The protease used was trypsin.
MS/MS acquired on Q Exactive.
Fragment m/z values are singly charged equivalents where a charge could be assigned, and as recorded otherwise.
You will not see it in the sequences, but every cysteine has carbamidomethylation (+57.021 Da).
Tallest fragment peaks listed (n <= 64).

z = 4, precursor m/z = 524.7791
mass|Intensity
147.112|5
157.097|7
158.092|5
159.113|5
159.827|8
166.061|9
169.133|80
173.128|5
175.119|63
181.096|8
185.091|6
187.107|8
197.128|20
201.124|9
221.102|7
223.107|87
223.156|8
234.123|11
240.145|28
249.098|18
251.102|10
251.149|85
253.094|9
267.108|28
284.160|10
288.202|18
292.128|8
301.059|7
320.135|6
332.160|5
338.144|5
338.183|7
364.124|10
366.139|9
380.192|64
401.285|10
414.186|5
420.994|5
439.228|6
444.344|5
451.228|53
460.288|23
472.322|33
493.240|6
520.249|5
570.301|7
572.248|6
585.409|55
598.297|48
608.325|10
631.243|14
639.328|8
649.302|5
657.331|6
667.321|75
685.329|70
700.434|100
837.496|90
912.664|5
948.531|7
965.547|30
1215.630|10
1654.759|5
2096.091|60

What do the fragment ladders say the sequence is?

Precursor: m/z 524.7791; charge: 4+; neutral mass: 2095.087 Da.

y ladder, starting at 19.018 for water plus a proton, read from the C-terminus:
y1 175.119: +156.101 = R
y2 288.202: +113.083 = L/I
y3 401.285: +113.083 = L/I
y4 472.322: +71.037 = A
y5 585.409: +113.087 = L/I
y6 700.434: +115.025 = D
y7 837.496: +137.062 = H
y8 965.547: +128.051 = Q
Difference between MH+ and the last y ion: 1130.55 = a gap, not read here

b ions read from the N-terminal end; the starting point is a proton (1.007):
b2 251.149: +250.142 = a gap that fits H + L/I (order open)
b3 380.192: +129.043 = E
b4 451.228: +71.036 = A
b5 598.297: +147.069 = F
b6 685.329: +87.032 = S

Joining the ladders at b 685.329 and y 965.547: 446.23 = a gap, not read here

Together the steps give [250.142 Da]EAFS[446.23 Da]QHDLALLR, with each open stretch written as its mass. Any L could be I.

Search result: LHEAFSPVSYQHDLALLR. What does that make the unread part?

250.142 = LH (calculated 250.143)
446.23 = PVSY (calculated 446.217)
Total: 2095.085 Da calculated, 2095.087 Da from the precursor.

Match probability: 99%
Marked peaks: y1 (175.119), y2 (288.202), y3 (401.285), y4 (472.322), y5 (585.409), y6 (700.434), y7 (837.496), y8 (965.547), y10++ (608.325), b2 (251.149), b3 (380.192), b4 (451.228), b5 (598.297), b6 (685.329), y1-NH3 (158.092), y8-NH3 (948.531), b6-H2O (667.321), a2 (223.156), a5 (570.301), a6 (657.331), parent (2096.091), int SP-CO (157.097), int VS-CO (159.113), int PV-CO (169.133), int SP (185.091), int VS (187.107), int PV (197.128), int SY-CO (223.107), int HE-H2O (249.098), int SY (251.102), int HD (253.094), int HE (267.108), int SPV (284.160), int YQ (292.128), int HEA-H2O (320.135), int FSP (332.160), int HEA (338.144)